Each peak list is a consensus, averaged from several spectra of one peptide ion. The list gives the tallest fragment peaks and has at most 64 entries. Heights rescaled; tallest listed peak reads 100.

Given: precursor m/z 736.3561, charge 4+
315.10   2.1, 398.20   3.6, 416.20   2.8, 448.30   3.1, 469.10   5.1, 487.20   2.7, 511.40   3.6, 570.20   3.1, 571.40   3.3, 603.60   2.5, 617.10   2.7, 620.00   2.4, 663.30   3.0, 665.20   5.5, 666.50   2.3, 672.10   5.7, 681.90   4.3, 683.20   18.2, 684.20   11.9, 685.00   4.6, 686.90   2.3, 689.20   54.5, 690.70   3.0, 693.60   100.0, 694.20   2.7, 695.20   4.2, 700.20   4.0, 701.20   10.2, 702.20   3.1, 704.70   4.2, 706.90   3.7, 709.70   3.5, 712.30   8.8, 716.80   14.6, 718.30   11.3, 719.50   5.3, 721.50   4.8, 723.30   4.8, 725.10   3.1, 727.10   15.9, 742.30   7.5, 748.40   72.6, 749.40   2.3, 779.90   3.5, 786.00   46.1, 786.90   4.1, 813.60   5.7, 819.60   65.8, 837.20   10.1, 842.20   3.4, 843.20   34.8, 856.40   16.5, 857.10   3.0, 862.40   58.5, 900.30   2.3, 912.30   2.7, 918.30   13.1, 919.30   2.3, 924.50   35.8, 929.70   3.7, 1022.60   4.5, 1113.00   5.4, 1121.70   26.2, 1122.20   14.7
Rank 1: ATWGATIPTGEGEVDDHGHGTHVAGTIAGK
Posterior probability: 90%
Alternative assignments: nothing close
Mods: none | Intensity explained: 50% | Cleavages seen: 7 of 29 | From protein: Subtilase-type proteinase psp3 (psp3, Q9UTS0) | Residues: 219-248 | Protein's organism: Schizosaccharomyces pombe | Order not shown by the fragments: A1-T2, P8-T9, G10-K30
Labelled peaks:
m/z 1022.60: y21^2+
m/z 1121.70: y23^2+
m/z 748.40: y23^3+
m/z 786.00: y24^3+
m/z 819.60: y25^3+
m/z 843.20: y26^3+
m/z 862.40: y27^3+
m/z 924.50: y28^3+
m/z 416.20: b4
m/z 487.20: b5
m/z 701.20: b7
m/z 918.30: y28-H2O^3+
m/z 398.20: b4-H2O
m/z 683.20: b7-H2O
m/z 702.20: b7 isotope

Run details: The sample was taken from Schizosaccharomyces pombe. Fragmentation | CID. Expect fragment mass errors of up to 0.5 m/z.